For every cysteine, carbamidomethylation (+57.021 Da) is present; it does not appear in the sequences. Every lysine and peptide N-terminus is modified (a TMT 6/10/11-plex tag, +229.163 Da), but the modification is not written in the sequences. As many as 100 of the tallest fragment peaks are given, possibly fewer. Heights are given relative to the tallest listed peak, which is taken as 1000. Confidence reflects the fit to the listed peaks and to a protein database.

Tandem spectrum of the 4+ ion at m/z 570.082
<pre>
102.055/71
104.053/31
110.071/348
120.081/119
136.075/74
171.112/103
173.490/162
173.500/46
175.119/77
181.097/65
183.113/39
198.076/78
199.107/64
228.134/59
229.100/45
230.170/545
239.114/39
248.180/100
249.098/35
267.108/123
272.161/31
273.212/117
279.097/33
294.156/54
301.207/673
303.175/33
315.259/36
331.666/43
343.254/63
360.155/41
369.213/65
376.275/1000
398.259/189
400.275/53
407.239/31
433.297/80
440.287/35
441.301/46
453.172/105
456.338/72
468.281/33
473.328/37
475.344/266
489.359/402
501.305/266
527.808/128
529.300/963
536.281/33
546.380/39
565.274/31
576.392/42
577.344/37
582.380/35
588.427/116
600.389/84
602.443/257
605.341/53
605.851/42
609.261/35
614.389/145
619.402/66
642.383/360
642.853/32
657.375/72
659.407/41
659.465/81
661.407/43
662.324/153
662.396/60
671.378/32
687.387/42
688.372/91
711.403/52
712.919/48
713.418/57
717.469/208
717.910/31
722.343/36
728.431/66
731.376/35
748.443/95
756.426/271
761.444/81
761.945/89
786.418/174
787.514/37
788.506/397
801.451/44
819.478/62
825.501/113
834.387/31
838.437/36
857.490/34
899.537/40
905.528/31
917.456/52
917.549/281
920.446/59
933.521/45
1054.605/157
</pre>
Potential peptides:
* APMLNPTLGVHEADLLK - 99%
Modified residues: only the fixed ones
Theoretical neutral mass: 2276.2968 Da
Bond coverage: 16 of 16
Residues whose order the peaks leave open: none
Peak assignments:
102.055  imm. E
104.053  imm. M
110.071  imm. H
171.112  int. LG
181.097  int. PT-H2O
199.107  int. PT
228.134  int. LN
229.100  int. PM
230.170  cleaved tag
239.114  int. HE-CO
249.098  int. HE-H2O
267.108  int. HE
272.161  int. TLG
273.212  a1
294.156  int. GVH
301.207  b1
369.213  int. PTLG
376.275  y1
398.259  b2
407.239  int. LGVH
453.172  int. HEAD
468.281  int. PTLGV
489.359  y2
501.305  a3
527.808  y7(2+)
529.300  b3
577.344  y8(2+)
602.443  y3
605.341  int. PTLGVH
605.851  y9(2+)
614.389  a4
642.383  b4
662.396  y10(2+)
712.919  y11(2+)
713.418  y11(2+)+i
717.469  y4
728.431  a5
756.426  b5
761.444  y12(2+)
761.945  y12(2+)+i
788.506  y5
838.437  b14(2+)
899.537  y6-H2O
917.549  y6
1054.605  y7

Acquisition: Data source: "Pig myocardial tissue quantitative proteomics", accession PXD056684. The sample is from Sus scrofa domesticus. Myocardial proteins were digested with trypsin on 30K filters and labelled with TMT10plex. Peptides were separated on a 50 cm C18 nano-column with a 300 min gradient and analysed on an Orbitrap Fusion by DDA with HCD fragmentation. Sample details: strain: Large White; material: myocardial tissue. The digestion used trypsin. For these measurements the instrument was Orbitrap Fusion and fragmentation was done by HCD.